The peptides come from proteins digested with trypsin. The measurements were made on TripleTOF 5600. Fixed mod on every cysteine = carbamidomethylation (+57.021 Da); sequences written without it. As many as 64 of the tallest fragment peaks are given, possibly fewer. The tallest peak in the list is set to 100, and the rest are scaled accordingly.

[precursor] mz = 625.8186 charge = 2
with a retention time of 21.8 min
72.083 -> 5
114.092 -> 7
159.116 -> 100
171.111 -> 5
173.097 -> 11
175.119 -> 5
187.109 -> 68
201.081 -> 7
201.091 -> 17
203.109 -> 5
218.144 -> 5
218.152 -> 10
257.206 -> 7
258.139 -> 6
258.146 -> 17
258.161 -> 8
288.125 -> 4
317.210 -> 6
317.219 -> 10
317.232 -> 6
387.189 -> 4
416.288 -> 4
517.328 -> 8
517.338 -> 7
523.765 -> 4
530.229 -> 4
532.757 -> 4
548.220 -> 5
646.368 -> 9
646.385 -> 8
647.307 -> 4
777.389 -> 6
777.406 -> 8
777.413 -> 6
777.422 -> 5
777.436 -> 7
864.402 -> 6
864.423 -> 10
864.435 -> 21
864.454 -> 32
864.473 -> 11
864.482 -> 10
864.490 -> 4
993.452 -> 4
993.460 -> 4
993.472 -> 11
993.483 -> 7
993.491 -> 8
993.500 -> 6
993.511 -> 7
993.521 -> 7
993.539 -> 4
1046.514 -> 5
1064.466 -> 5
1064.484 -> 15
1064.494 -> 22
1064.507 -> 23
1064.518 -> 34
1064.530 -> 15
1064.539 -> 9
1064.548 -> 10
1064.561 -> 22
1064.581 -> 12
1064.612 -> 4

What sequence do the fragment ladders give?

The precursor at m/z 625.8186, charge 2+, has a neutral mass of 1249.623 Da.

y series (read from the C-terminus; start 19.018, water plus a proton):
y2 218.152: +199.134 = a gap that could be A + K
y3 317.219: +99.067 = V
y4 416.288: +99.069 = V
y5 517.338: +101.050 = T
y6 646.385: +129.047 = E
y7 777.413: +131.028 = M
y8 864.454: +87.041 = S
y9 993.491: +129.037 = E
y10 1064.530: +71.039 = A
What remains between the final y ion and the whole peptide (MH+)? 186.10 = a gap that could be S + V

Reading the b ions from the N-terminus, with a proton (1.007) as the start:
b2 187.109: +186.102 = a gap that could be S + V
b3 258.146: +71.037 = A
b4 387.189: +129.043 = E

Reading, N- to C-terminus: [186.102]AESMETVV[199.134] (unresolved stretches are given as masses).

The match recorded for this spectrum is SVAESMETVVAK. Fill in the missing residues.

186.102: SV, 186.100 by calculation
199.134: AK, 199.132 by calculation
Total: 1249.622 Da calculated, 1249.623 Da from the precursor.

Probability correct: 0.99
Explained peaks:
m/z 72.083: immonium V
m/z 187.109: b2
m/z 218.152: y2
m/z 258.146: b3
m/z 317.219: y3
m/z 387.189: b4
m/z 416.288: y4
m/z 517.338: y5
m/z 523.765: y10-H2O++
m/z 646.385: y6
m/z 777.413: y7
m/z 864.454: y8
m/z 993.491: y9
m/z 1046.514: y10-H2O
m/z 1064.530: y10